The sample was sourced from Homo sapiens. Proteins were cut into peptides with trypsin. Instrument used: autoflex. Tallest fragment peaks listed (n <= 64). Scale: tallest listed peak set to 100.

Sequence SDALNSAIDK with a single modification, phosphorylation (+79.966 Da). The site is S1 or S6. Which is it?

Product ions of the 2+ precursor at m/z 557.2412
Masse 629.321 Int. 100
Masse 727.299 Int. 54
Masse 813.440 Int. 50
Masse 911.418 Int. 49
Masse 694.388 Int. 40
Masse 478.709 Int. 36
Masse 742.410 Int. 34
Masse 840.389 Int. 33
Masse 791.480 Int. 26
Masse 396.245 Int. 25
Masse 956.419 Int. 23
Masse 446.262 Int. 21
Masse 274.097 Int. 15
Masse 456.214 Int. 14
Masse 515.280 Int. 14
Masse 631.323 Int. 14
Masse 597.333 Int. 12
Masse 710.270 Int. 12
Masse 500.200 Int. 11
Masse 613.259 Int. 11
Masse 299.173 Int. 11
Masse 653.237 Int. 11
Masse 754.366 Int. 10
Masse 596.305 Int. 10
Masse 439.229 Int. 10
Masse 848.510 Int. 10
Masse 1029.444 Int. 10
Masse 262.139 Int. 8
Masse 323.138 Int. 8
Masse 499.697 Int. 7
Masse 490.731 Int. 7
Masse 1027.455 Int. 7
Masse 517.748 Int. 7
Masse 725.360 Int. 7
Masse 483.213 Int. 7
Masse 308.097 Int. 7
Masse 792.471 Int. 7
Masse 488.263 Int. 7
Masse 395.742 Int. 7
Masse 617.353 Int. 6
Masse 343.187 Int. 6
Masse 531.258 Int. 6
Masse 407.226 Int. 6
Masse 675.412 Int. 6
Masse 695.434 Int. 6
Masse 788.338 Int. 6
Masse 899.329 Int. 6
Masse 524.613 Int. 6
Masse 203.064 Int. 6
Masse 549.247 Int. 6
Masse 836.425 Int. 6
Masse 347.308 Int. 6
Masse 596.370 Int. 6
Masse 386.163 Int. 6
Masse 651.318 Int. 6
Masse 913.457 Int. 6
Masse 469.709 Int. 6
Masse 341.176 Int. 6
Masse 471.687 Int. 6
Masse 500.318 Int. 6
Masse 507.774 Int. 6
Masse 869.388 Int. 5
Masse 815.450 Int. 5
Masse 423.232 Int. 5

SDALNS[Phospho]AIDK, modified at S6. The observation of y6+ at 727.299, y7+ at 840.389 and y8+ at 911.418 is consistent with S6 and inconsistent with S1.

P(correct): 99%
Peak assignments: 203.064 [b2+], 262.139 [y2+], 407.226 [y8-H3PO4++], 446.262 [y4+], 456.214 [y8++], 483.213 [b5-H2O+], 515.280 [y5-H3PO4+], 613.259 [y5+], 629.321 [y6-H3PO4+], 710.270 [y6-NH3+], 727.299 [y6+], 742.410 [y7-H3PO4+], 754.366 [b8-H3PO4+], 813.440 [y8-H3PO4+], 840.389 [y7+], 869.388 [b9-H3PO4+], 911.418 [y8+]